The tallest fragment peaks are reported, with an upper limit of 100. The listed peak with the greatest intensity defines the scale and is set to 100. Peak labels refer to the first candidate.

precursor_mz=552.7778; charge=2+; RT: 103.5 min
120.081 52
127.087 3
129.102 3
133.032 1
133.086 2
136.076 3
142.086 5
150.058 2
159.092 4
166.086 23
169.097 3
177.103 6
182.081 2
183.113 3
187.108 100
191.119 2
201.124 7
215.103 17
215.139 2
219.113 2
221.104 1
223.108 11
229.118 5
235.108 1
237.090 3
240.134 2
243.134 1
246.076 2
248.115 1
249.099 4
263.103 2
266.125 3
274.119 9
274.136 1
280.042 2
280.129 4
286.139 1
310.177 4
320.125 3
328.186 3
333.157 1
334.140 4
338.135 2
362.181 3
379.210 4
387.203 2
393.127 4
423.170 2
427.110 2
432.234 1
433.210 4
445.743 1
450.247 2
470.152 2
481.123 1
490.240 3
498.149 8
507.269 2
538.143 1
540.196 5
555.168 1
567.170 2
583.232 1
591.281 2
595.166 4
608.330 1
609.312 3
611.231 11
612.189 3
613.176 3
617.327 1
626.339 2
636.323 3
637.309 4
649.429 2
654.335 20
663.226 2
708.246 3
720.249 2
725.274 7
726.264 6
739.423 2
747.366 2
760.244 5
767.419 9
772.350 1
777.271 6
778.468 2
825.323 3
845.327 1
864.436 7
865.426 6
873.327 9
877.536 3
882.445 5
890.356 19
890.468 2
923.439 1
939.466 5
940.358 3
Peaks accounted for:
y1+: 166.086
y2+: 223.108
y3+: 338.135
b2+: 266.125
b3+: 379.210
b4+: 450.247
b5+: 507.269
b6+: 654.335
b7+: 767.419
b8+: 882.445
b9+: 939.466
y3-H2O+: 320.125
y4-H2O+: 433.210
b2-H2O+: 248.115
b2-NH3+: 249.099
b3-NH3+: 362.181
b4-H2O+: 432.234
b5-NH3+: 490.240
b6-H2O+: 636.323
b6-NH3+: 637.309
b8-H2O+: 864.436
b8-NH3+: 865.426
a6+: 626.339
a7+: 739.423
int(LDG): 286.139
immonium F: 120.081
Peptide call: QHIAGFLDGF
Posterior probability: 99%
Modified residues: none | Molecular formula: C52H73N13O14 | Theoretical neutral mass: 1103.5400 Da | Mass error: +1.0 ppm | Matched intensity: 34% | Cleavages seen: 8 of 9 | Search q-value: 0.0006 | Protein match: F-box only protein 30 (FBXO30, Q8TB52) | Location: 622-631

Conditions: Sample species: Homo sapiens. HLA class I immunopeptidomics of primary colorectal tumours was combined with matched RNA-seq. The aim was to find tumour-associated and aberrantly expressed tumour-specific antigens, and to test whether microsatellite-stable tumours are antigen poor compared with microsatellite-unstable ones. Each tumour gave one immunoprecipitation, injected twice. The sample: material: primary tumor tissue (colon); clinical group: colorectal adenocarcinoma; extract: HLA class I peptides (W6/32 immunoprecipitation). Note that the peptides were measured with no protease digestion. MS instrument: Orbitrap Ascend.